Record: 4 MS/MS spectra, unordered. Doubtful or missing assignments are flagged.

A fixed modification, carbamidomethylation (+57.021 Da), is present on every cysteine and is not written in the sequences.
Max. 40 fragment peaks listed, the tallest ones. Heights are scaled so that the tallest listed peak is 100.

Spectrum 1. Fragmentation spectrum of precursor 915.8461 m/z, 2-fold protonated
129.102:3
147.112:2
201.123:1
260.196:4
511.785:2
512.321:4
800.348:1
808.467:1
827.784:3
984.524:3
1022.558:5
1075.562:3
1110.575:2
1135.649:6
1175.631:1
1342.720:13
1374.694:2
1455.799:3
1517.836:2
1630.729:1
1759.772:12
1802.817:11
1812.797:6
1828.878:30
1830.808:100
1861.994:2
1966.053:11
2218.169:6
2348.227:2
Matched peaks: no ion series assigned
Proposed sequence: no peptide assigned

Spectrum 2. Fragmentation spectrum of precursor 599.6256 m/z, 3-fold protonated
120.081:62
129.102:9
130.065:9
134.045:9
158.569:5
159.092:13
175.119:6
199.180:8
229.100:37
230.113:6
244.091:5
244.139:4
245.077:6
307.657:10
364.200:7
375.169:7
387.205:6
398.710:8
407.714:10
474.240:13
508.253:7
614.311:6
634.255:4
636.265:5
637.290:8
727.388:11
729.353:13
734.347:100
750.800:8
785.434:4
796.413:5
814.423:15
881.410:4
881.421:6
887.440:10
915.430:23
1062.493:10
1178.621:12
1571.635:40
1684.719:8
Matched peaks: no ion series assigned
Proposed sequence: no peptide assigned

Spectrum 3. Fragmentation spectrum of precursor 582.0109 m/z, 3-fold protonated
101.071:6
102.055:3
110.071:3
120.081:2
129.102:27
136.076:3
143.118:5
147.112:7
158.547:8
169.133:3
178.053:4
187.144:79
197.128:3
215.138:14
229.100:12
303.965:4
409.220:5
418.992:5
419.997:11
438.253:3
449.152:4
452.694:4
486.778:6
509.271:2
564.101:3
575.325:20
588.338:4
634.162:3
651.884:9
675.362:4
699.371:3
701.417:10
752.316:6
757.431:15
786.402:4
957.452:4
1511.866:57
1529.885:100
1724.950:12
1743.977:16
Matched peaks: 101.071 -> immonium Q, 102.055 -> immonium E, 129.102 -> y_1-H2O+, 147.112 -> y_1+, 187.144 -> a_2+, 197.128 -> b_2-H2O+, 215.138 -> b_2+, 651.884 -> y_11++, 701.417 -> y_12++, 1511.866 -> y_13-H2O+, 1529.885 -> y_13+
Proposed sequence: TIQVLQIEKVESTKK 60%

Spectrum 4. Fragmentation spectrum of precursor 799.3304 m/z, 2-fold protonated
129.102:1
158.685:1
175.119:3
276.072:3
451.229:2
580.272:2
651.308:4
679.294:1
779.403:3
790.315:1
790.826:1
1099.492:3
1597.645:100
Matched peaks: no ion series assigned
Proposed sequence: no reliable match

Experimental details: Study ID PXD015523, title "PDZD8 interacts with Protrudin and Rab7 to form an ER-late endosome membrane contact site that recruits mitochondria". The biological material was derived from Homo sapiens. The proteins underwent trypsin digestion. Source instrument: Q Exactive Plus. Fragment peaks have been charge-reduced to 1+ wherever their charge could be determined.